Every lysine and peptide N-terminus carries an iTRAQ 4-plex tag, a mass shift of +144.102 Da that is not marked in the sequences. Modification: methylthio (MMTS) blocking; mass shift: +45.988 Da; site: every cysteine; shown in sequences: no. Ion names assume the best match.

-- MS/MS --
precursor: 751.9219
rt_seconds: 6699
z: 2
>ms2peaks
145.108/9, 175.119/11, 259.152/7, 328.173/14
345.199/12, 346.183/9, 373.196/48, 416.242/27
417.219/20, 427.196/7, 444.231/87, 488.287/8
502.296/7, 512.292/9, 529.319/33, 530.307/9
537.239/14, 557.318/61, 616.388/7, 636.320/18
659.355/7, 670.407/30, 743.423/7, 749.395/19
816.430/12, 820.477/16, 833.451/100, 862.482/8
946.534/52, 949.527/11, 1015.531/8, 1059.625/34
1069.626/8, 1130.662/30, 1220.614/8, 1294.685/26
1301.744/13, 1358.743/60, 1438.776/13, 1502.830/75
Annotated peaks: 145.108 (cleaved tag), 175.119 (y1), 259.152 (b2), 345.199 (a3), 373.196 (b3), 416.242 (a4), 444.231 (b4), 488.287 (y4), 529.319 (a5), 530.307 (y9++), 557.318 (b5), 670.407 (b6), 743.423 (precursor-NH3++), 816.430 (y7-NH3), 833.451 (y7), 946.534 (y8), 1059.625 (y9), 1130.662 (y10), 1301.744 (y12)
Sequences that fit:
#1 GGNAIIPTFALER (99%)
Modifications: only the fixed ones
Theoretical neutral mass: 1501.8375 Da
Mass error: -5.5 ppm
Share of listed intensity explained: 62%
Bonds covered: 8 of 12
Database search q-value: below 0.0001
Source protein: MBL fold metallo-hydrolase (DN052_09730, A0A2W1K1W4)
Taxon: Acidithiobacillus ferrooxidans

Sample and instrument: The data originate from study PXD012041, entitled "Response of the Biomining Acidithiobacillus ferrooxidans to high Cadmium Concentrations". The sample under study is from Acidithiobacillus ferrooxidans ATCC 53993. Recorded for this sample: strain: ATCC 53993; material: cells; itraq mix: control (114), adapted to 100 mM CdSO4 (115), 60 min shock in 75 mM CdSO4 (116). Proteins were digested with trypsin. Measurements were performed with TripleTOF 5600 as the instrument.